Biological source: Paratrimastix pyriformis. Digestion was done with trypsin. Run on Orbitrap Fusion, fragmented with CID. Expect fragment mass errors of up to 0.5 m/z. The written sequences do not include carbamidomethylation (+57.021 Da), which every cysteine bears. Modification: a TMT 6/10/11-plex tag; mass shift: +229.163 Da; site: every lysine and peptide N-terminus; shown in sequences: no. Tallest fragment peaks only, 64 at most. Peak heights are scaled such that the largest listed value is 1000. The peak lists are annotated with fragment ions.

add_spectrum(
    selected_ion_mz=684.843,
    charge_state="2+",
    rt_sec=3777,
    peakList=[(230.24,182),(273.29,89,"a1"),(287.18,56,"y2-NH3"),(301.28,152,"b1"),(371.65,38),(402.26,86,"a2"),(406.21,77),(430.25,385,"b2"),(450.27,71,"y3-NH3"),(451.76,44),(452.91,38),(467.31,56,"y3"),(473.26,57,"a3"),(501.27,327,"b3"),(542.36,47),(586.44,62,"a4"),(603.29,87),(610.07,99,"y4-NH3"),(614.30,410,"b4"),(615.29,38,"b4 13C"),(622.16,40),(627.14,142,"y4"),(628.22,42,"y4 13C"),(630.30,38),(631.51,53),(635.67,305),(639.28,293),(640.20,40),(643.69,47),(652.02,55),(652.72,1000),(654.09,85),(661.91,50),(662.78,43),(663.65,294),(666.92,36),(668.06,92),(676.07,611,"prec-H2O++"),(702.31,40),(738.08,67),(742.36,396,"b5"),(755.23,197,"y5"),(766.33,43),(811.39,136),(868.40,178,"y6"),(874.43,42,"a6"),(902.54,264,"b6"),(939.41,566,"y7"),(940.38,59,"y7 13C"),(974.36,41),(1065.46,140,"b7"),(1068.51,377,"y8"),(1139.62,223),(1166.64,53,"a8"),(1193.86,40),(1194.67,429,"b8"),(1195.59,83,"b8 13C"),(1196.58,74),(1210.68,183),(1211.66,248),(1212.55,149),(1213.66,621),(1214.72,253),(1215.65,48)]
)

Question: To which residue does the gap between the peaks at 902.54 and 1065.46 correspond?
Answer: The separation is 162.92, consistent with tyrosine (Y) at residue mass 163.06.

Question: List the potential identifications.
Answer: AEAIQCYER
Assignment confidence: 99%
Other possibilities: -

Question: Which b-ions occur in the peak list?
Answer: b1, b2, b3, b4, b5, b6, b7 and b8.